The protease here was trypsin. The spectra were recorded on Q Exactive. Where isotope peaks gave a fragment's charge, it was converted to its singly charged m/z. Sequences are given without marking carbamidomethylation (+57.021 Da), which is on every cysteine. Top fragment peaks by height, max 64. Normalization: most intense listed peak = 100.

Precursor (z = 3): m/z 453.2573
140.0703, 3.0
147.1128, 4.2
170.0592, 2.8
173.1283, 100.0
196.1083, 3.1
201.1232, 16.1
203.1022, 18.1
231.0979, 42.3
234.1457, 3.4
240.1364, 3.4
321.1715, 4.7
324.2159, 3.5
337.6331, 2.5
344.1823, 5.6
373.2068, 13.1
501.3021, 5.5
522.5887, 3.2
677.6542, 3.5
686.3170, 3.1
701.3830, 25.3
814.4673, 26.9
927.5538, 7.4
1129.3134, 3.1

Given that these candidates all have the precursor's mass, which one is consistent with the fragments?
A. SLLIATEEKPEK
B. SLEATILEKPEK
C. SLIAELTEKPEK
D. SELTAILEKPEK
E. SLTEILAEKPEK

Answer: E
Ion matches (b and y): 4 for A, 4 for B, 4 for C, 4 for D and 7 for E.

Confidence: almost certain
Labelled peaks: 147.1128: y1 | 373.2068: y3 | 501.3021: y4 | 701.3830: y6 | 814.4673: y7 | 927.5538: y8 | 201.1232: b2 | 173.1283: a2 | 203.1022: int TE-CO | 231.0979: int TE | 344.1823: int LTE